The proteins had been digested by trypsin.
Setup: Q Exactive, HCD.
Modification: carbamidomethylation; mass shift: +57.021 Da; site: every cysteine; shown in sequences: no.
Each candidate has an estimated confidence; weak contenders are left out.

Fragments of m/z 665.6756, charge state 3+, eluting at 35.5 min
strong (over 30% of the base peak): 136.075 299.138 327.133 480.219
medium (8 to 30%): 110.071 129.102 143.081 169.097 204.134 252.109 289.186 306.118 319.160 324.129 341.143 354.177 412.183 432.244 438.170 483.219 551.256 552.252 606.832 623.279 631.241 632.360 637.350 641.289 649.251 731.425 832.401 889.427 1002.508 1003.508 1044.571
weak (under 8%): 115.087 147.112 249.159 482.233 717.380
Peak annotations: {"y_1 +K": 147.112, "y_2 +G": 204.134, "y_3 +D": 319.160, "y_4 +L": 432.244, "y_6 +SL": 632.360, "y_7 +V": 731.425, "y_10 +GQQ": 1044.571, "y_12^2+ +PA": 606.832, "b_2 +AA": 143.081, "b_5 +PDG": 412.183, "b_6 +A": 483.219, "y_1-H2O": 129.102, "a_2": 115.087}
Likeliest peptide: AAPDGAAASAPAGQQVSLLDGK
Confidence in the match: near certain
Mods: none
Calculated mass: 1994.0069 Da
Precursor mass error: -1.0 ppm
Intensity explained: 21%
Observed mass: 1994.005 Da